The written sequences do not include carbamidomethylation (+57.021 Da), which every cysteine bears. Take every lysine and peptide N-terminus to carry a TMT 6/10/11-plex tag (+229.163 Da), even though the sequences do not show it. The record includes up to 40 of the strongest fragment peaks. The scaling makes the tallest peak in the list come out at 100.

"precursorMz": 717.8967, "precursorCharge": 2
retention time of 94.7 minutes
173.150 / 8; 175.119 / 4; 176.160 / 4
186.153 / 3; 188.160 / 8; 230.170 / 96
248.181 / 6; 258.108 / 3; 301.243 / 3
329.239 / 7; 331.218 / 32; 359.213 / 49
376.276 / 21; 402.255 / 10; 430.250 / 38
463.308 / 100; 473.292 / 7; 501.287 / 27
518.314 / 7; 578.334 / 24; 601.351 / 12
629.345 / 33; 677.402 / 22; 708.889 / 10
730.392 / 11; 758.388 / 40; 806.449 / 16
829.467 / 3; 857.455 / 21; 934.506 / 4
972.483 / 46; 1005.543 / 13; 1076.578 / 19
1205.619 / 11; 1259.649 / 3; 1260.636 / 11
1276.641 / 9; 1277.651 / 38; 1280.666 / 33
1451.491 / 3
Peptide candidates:
1) EAAQEVDSK (0.99)
Modifications: only the fixed ones; Theoretical neutral mass: 1433.7768 Da; Share of listed intensity explained: 81%; Bonds covered: 8 of 8; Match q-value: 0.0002; Observed mass: 1433.779 Da; Residues the ladder does not order: none
Interpreted peaks:
463.308,y2
230.170,intact tag
359.213,b1
972.483,b7
758.388,b5
430.250,b2
629.345,b4
331.218,a1
501.287,b3
578.334,y3
677.402,y4
857.455,b6
376.276,y1
1076.578,y8
806.449,y5
1005.543,y7
601.351,a4
730.392,a5
402.255,a2
708.889,precursor-H2O²⁺
473.292,a3
934.506,y6
258.108,int QE
829.467,a6

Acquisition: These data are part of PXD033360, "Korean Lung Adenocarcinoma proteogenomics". The sample derives from Homo sapiens. Cleavage enzyme: trypsin. Mass spectrometer: Q Exactive. Fragmentation method: HCD.